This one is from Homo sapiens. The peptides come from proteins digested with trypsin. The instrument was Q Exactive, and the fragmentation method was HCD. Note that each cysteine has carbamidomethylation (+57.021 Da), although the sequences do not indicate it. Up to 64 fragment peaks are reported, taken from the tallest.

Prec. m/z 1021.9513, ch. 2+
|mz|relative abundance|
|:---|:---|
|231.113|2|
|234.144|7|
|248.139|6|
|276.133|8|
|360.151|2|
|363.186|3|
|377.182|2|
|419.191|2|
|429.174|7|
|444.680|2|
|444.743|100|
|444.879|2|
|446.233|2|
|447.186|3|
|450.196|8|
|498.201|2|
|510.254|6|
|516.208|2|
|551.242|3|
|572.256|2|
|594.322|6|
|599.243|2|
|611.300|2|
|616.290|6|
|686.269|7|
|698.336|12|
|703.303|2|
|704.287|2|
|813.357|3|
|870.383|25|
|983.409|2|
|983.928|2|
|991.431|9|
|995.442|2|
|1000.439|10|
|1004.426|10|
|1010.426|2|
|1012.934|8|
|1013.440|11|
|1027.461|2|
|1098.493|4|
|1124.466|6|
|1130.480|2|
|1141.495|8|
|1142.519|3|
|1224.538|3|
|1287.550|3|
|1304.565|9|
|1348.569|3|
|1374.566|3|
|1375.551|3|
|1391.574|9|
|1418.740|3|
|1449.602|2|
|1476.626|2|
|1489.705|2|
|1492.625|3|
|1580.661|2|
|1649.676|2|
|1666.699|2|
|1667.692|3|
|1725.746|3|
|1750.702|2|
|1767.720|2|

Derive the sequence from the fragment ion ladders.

With m/z 1021.9513 and charge 2+, the precursor has a neutral mass of 2041.888 Da.

y series, C-terminal residue first, counted from water plus a proton (19.018):
y2 234.144: +215.126 = a gap (could be K + S, in either order)
y3 363.186: +129.042 = E
y4 510.254: +147.068 = F
y5 611.300: +101.046 = T
y6 698.336: +87.036 = S
y7 813.357: +115.021 = D
y8 870.383: +57.026 = G
y9 1027.461: +157.078 = R(+0.98)
y10 1141.495: +114.034 = N
y11 1304.565: +163.070 = Y
y13 1492.625: +188.060 = a gap (could be G + M, or S + T, in either order)
y15 1666.699: +174.074 = a mass that would fit S + S
Last y -> MH+ (whole peptide): 376.20 = residues not identified by this step

b series, N-terminal end first, starting from the mass of a proton (1.007):
b2 276.133: +275.126 = a gap (could be F + Q, or K + M(+15.99), in either order)
b3 377.182: +101.049 = T
b5 551.242: +174.060 = a mass that would fit S + S

These singly charged ions give only part of the sequence: [275.126 Da]T[174.060 Da][188.060 Da]YNR[+0.9840]GDSTFE[215.126 Da].

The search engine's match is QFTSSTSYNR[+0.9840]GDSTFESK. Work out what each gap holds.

275.126 = QF (calculated 275.127)
174.060 = SS (calculated 174.064)
188.060 = TS (calculated 188.080)
215.126 = SK (calculated 215.127)
The whole peptide comes to 2041.886 Da, against 2041.888 measured.

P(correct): 90%
Fragment assignments:
234.144 y2+
248.139 a2+
276.133 b2+
360.151 b3-NH3+
363.186 y3+
377.182 b3+
447.186 b4-NH3+
510.254 y4+
551.242 b5+
611.300 y5+
698.336 y6+
813.357 y7+
870.383 y8+
1010.426 y9-NH3+
1012.934 p-H2O++
1013.440 p-NH3++
1027.461 y9+
1124.466 y10-NH3+
1141.495 y10+
1287.550 y11-NH3+
1304.565 y11+
1374.566 y12-NH3+
1492.625 y13+
1649.676 y15-NH3+
1666.699 y15+
1667.692 y15+ M+1